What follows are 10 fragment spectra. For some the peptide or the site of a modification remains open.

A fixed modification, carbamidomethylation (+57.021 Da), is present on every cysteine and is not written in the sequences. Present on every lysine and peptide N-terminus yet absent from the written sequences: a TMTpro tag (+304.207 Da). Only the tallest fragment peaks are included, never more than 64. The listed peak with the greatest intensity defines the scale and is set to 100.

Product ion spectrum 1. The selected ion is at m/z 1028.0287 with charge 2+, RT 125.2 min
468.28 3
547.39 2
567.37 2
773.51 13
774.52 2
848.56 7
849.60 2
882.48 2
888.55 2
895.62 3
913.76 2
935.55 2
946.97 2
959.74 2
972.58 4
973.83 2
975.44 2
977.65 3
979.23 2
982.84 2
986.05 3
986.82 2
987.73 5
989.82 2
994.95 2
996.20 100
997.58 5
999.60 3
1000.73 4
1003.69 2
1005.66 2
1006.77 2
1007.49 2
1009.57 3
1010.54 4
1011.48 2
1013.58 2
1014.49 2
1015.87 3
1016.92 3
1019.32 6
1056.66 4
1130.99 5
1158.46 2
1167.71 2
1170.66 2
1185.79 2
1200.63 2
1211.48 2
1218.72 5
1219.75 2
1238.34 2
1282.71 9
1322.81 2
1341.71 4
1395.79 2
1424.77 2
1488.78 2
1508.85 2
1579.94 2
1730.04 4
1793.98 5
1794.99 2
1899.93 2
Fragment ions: b1 (468.28) | y5 (547.39) | b2 (567.37) | y7 (773.51) | y7 iso1 (774.52) | b6 (999.60) | prec-H2O^2+ (1019.32) | y10 (1056.66) | b8 (1167.71) | y11 (1170.66) | b9 (1282.71) | y13 (1341.71) | b10 (1395.79) | y14 (1488.78) | b11 (1508.85) | b12 (1579.94) | b14 (1793.98) | b14 iso1 (1794.99)
Best candidate: YVM(ox)GNNPADLLAVDSR [very high]

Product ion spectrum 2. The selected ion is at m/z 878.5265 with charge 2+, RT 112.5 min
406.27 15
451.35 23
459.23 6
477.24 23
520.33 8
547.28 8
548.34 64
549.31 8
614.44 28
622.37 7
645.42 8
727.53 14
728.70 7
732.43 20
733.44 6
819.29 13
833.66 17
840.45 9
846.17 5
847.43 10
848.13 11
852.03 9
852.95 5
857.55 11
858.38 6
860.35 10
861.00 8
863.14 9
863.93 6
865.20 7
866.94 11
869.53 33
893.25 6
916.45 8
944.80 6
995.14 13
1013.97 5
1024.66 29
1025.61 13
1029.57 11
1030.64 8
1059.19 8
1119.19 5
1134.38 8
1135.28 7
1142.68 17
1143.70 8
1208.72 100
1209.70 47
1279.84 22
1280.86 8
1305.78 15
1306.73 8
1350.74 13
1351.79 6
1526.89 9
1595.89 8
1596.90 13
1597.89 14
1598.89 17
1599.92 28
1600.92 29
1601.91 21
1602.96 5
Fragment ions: b1 (406.27) | y1 (451.35) | b2-H2O (459.23) | b2 (477.24) | a3 (520.33) | b3 (548.34) | b3 iso1 (549.31) | y2 (614.44) | b4 (645.42) | y3 (727.53) | y3 iso1 (728.70) | b5 (732.43) | b5 iso1 (733.44) | y4 (840.45) | prec-H2O^2+ (869.53) | b7 (916.45) | y6 (1024.66) | y6 iso1 (1025.61) | b8 (1029.57) | b8 iso1 (1030.64) | b9 (1142.68) | b9 iso1 (1143.70) | y8 (1208.72) | y8 iso1 (1209.70) | y9 (1279.84) | y9 iso1 (1280.86) | b10 (1305.78) | b10 iso1 (1306.73) | y10 (1350.74) | y10 iso1 (1351.79)
Best candidate: TAAPSPSLLYK [very high]

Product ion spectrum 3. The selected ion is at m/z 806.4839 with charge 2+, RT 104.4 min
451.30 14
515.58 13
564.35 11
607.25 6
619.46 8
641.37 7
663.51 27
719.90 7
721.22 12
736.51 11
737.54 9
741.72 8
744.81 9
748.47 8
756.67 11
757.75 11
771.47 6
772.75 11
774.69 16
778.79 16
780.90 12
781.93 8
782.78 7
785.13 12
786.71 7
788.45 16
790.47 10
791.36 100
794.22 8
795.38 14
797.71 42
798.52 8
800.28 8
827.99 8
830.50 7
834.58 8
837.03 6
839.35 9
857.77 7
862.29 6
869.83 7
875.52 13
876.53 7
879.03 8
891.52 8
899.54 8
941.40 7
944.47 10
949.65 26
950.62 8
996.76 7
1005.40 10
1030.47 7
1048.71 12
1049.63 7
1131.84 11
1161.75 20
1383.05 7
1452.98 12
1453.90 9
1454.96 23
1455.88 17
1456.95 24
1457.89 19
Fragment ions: y1 (451.30) | y2 (564.35) | b3 (607.25) | y3 (663.51) | y4 (778.79) | prec-H2O^2+ (797.71) | b5 (834.58) | y5 (891.52) | b6 (949.65) | b6 iso1 (950.62) | b7-H2O (1030.47) | b7 (1048.71) | b7 iso1 (1049.63) | b8 (1161.75)
Best candidate: TNSNLDVLK [very high]

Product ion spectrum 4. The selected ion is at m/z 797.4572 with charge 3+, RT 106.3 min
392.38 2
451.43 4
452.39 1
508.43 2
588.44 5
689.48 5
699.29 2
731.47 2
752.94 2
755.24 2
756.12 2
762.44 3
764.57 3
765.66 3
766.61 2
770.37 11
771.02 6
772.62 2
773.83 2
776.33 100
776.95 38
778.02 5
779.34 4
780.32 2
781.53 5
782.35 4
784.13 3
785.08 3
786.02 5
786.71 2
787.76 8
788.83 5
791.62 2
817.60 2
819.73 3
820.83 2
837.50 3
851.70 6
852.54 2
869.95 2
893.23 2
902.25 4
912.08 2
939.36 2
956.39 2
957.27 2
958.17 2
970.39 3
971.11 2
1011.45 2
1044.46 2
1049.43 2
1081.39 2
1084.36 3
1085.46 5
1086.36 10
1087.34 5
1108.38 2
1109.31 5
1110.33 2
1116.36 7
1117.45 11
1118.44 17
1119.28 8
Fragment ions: y1 (451.43) | y2 (588.44) | y3 (689.48) | b8^2+ (787.76) | b9^2+ (851.70) | b10^2+ (902.25)
Best candidate: FKMPSM(ox)NIQTHK [moderate]; FKM(ox)PSMNIQTHK [very low]
These differ only in where the modification sits.

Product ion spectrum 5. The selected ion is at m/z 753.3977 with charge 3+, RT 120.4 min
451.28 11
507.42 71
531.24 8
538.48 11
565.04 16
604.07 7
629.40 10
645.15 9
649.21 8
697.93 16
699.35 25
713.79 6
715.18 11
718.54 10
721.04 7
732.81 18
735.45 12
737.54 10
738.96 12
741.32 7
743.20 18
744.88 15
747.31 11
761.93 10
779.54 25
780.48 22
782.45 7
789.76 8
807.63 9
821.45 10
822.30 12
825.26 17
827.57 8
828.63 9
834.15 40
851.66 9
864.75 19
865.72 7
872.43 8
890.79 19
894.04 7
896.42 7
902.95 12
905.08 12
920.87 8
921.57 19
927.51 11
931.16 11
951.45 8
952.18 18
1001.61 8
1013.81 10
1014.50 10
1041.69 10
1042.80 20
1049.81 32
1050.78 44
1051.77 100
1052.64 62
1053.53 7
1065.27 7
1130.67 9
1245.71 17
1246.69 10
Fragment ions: y9^2+ (507.42) | b2 (531.24) | y10^2+ (565.04) | y11^2+ (629.40) | y6 (699.35) | y15^2+ (807.63) | y17^2+ (864.75) | b7 (872.43) | y18^2+ (920.87) | b8 (1001.61) | b18^2+ (1042.80) | b9 (1130.67) | b10 (1245.71) | b10 iso1 (1246.69)
Best candidate: LLGGLGGEEDTGRPWGPSR [very high]

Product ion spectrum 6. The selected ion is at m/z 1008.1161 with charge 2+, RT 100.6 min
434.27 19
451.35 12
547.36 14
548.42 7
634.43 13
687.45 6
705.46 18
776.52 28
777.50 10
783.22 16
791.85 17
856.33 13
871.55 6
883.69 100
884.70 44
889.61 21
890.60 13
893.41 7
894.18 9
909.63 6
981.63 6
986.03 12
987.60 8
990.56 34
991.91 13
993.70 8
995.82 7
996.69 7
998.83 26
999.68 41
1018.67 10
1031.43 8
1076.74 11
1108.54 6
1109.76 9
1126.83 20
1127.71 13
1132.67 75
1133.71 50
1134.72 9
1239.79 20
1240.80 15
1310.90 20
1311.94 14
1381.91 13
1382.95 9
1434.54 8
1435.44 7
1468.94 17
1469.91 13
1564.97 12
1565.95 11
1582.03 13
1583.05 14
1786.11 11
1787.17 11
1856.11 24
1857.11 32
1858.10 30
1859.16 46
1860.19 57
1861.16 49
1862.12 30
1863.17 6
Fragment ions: b1 (434.27) | y1 (451.35) | b2 (547.36) | b3 (634.43) | b4-H2O (687.45) | b4 (705.46) | b5 (776.52) | b5 iso1 (777.50) | y9^2+ (791.85) | b6-H2O (871.55) | y2 (883.69) | y2 iso1 (884.70) | b6 (889.61) | b6 iso1 (890.60) | y3-NH3 (981.63) | y3 (998.83) | y4-NH3 (1109.76) | y4 (1126.83) | y4 iso1 (1127.71) | b8 (1132.67) | b8 iso1 (1133.71) | y5 (1239.79) | y5 iso1 (1240.80) | y6 (1310.90) | y6 iso1 (1311.94) | y7 (1381.91) | y7 iso1 (1382.95) | y8 (1468.94) | y8 iso1 (1469.91) | b9 (1564.97) | b9 iso1 (1565.95) | y9 (1582.03) | y9 iso1 (1583.05)
Best candidate: ELSAALQDKK [very high]

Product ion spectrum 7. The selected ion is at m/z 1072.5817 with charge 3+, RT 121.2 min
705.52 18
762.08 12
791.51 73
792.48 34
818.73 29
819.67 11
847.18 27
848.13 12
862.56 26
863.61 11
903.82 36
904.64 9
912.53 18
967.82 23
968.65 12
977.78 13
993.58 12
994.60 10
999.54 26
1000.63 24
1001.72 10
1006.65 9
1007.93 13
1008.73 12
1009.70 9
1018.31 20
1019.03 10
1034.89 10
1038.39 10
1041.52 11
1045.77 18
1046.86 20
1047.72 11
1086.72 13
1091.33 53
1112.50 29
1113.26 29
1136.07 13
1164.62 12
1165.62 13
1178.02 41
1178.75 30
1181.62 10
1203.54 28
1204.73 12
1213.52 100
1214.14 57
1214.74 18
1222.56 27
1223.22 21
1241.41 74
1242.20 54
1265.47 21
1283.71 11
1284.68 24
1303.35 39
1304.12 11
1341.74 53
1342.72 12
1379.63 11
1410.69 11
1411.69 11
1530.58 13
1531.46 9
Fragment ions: b8^2+ (705.52) | y4 (791.51) | y4 iso1 (792.48) | b10^2+ (818.73) | b11^2+ (847.18) | y5 (862.56) | y5 iso1 (863.61) | b12^2+ or y14^2+ (903.82) | b13^2+ (967.82) | y6 (993.58) | y6 iso1 (994.60) | b14^2+ (1018.31) | b15^2+ (1046.86) | b16^2+ (1112.50) | y8-NH3 (1164.62) | b17^2+ (1178.02) | y8 (1181.62) | b18^2+ (1213.52) | y10 (1410.69) | y10 iso1 (1411.69)
Best candidate: KSSPGTQDLLGIQTGMMAPENK [very high]

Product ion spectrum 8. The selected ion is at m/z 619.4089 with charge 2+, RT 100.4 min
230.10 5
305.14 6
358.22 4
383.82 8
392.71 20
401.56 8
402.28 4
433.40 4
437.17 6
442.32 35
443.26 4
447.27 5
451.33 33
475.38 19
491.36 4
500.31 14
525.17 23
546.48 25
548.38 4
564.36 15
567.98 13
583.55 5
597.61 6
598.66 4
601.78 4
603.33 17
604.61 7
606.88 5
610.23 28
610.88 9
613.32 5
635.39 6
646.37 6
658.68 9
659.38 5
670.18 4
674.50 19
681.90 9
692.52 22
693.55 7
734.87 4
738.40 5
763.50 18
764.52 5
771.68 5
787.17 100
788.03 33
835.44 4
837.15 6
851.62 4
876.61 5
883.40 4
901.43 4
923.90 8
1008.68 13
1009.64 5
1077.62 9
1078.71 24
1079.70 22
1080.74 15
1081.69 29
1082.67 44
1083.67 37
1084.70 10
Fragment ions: y1-H2O (433.40) | a2 (447.27) | y1 (451.33) | b2 (475.38) | b3 or y2-H2O (546.48) | y2 (564.36) | b4 (603.33) | prec-H2O^2+ (610.23) | y3 (635.39) | b5 (674.50) | y4 (692.52) | y4 iso1 (693.55) | y5 (763.50) | y5 iso1 (764.52) | y6 (876.61)
Best candidate: GLAGALK [very high]

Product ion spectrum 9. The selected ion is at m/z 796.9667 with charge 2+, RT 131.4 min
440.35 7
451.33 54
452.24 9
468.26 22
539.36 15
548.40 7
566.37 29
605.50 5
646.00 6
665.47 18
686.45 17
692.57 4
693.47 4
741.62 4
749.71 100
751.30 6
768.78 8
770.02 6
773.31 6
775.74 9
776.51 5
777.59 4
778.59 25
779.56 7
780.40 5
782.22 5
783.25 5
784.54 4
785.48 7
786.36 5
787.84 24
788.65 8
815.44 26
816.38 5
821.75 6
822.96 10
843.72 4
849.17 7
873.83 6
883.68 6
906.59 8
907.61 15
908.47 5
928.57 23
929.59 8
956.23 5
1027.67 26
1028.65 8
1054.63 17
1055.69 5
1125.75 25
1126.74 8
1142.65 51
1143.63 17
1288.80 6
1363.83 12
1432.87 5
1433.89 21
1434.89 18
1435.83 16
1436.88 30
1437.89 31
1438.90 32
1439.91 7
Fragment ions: a1 (440.35) | y1 (451.33) | y1 iso1 (452.24) | b1 (468.26) | b2 (539.36) | y2-H2O (548.40) | y2 (566.37) | y3 (665.47) | b3 (686.45) | y4 (778.59) | y4 iso1 (779.56) | prec-H2O^2+ (787.84) | b4 (815.44) | b4 iso1 (816.38) | y5 (907.61) | y5 iso1 (908.47) | b5 (928.57) | b5 iso1 (929.59) | b6 (1027.67) | b6 iso1 (1028.65) | y6 (1054.63) | y6 iso1 (1055.69) | y7 (1125.75) | y7 iso1 (1126.74) | b7 (1142.65) | b7 iso1 (1143.63)
Best candidate: YAFELVDK [very high]

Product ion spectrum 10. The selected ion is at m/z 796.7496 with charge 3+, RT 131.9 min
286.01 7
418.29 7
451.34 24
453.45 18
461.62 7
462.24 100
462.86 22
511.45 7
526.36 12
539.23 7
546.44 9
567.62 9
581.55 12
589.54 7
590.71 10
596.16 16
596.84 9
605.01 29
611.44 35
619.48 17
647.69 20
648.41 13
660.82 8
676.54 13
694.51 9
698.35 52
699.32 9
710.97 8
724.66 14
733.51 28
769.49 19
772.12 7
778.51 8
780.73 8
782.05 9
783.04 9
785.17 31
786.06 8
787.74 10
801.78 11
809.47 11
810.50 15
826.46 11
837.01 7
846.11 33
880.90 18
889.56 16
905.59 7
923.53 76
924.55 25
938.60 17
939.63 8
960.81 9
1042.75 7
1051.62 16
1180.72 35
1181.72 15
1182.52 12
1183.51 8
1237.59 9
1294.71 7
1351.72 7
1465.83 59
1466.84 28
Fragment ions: b1 (418.29) | y1 (451.34) | y6^2+ (462.24) | b6^2+ (526.36) | b2 (581.55) | y10^2+ (605.01) | y2 (611.44) | b8^2+ (619.48) | b3-H2O or b10^2+ (676.54) | b3 (694.51) | y3 (698.35) | y3 iso1 (699.32) | b11-H2O^2+ (724.66) | b11^2+ (733.51) | y4 (769.49) | b4 or y5-NH3 (809.47) | b13^2+ (810.50) | y5 (826.46) | b14-H2O^2+ (837.01) | b14^2+ (846.11) | b15^2+ (889.56) | y6-H2O (905.59) | y6 (923.53) | y6 iso1 (924.55) | b5 (938.60) | b5 iso1 (939.63) | b6 (1051.62) | b7 (1180.72) | b7 iso1 (1181.72) | b8 (1237.59) | b9 (1294.71) | b10 (1351.72) | b11 (1465.83) | b11 iso1 (1466.84)
Best candidate: LYLDELEGGGNPGASCK [very high]

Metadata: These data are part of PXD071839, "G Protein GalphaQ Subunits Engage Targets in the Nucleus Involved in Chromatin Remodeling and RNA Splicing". Sampled organism(s): Homo sapiens. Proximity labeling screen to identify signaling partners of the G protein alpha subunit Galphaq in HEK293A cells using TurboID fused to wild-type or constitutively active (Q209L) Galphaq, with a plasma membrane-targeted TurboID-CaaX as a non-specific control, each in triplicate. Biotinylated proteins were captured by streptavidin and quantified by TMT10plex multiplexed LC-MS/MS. The sample: strain: HEK293A; material: cells; extract: streptavidin pulldown of biotinylated proteins; multiplexed conditions: Galphaq(Q209L)-TurboID, Galphaq(wild type)-TurboID, TurboID-CaaX control. Cleavage enzyme: trypsin. How were the spectra acquired? On Orbitrap Fusion, using CID. Fragment tolerance: 0.5 m/z.